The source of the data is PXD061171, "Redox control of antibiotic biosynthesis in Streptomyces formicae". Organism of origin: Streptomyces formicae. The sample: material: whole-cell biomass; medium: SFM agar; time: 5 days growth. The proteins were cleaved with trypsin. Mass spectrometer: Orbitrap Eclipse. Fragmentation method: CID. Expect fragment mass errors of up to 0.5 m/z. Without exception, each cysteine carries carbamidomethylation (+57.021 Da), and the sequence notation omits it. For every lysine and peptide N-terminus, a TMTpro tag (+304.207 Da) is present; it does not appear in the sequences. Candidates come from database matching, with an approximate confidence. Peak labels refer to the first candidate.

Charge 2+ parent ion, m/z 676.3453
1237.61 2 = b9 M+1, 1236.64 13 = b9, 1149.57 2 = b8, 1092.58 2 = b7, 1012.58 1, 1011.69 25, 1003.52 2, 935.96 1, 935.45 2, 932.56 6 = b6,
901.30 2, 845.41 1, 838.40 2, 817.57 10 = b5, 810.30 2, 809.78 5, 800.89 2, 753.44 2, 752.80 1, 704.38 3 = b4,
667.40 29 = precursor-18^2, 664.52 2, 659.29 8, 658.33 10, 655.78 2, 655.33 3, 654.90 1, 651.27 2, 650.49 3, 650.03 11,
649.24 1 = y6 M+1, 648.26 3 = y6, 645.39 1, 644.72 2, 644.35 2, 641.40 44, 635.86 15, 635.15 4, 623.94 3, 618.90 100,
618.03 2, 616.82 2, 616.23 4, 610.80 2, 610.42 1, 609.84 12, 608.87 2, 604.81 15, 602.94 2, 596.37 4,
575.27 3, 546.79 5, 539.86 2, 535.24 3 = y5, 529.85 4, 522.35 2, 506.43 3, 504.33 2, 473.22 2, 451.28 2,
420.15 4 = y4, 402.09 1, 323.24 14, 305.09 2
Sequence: AQSLLDCGSP [probable]
Modifications: only the fixed ones | Chemical formula: C50[13C]7H95N13[15N]2O20S | Mass error: -1.0 ppm | Intensity explained: 19% | Protein match: Secreted protein (KY5_7565, A0A291QM91) | Taxon: Streptomyces formicae | Order not shown by the fragments: A1-L4